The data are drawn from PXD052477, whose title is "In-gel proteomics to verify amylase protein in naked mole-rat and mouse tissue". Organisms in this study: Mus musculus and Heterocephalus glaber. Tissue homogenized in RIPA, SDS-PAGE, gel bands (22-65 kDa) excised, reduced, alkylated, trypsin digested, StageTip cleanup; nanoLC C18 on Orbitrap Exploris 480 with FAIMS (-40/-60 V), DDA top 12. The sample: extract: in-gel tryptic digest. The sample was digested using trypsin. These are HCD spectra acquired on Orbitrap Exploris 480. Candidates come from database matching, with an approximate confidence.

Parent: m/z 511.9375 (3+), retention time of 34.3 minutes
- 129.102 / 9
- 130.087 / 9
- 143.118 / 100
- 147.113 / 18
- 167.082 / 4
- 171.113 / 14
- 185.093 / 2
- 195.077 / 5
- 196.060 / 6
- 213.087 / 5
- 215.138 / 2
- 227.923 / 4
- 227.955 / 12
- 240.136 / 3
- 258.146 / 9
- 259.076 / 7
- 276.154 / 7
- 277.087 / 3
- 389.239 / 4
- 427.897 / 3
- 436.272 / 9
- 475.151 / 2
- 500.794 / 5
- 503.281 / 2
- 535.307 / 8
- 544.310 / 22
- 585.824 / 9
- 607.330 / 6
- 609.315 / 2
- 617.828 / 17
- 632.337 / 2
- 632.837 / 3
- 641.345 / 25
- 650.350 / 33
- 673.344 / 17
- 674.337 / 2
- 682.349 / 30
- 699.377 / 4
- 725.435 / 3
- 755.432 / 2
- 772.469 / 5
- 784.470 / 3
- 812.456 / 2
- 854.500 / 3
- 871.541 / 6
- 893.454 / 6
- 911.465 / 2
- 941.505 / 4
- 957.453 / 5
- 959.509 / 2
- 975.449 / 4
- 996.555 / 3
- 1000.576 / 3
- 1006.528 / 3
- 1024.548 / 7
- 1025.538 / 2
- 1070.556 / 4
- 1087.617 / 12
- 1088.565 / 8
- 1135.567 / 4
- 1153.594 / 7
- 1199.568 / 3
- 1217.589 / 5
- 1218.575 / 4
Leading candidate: GIEM[Oxidation]SEVRLNLEK (confidence 99%)
Monoisotopic mass: 1532.7868 Da | Error: +2.5 ppm | Protein's organism: Heterocephalus glaber | Measured neutral mass: 1532.791 Da | Order not fixed by the main ion series: G1-I2, R8-L9
Ions assigned: 143.118 (a2); 650.350 (y11-CH4SO++); 682.349 (y11++); 544.310 (y9++); 147.113 (y1); 673.344 (y11-H2O++); 617.828 (y10++); 171.113 (b2); 1087.617 (y9); 258.146 (y2-H2O); 129.102 (y1-H2O); 436.272 (y7++); 130.087 (y1-NH3); 535.307 (y9-H2O++); 276.154 (y2); 259.076 (internal-EM[Oxidation]-H2O); 871.541 (y7); 772.469 (y6); 500.794 (y8++); 389.239 (y3); 277.087 (internal-EM[Oxidation]); 1000.576 (y8); 609.315 (y10-NH3++); 503.281 (y4)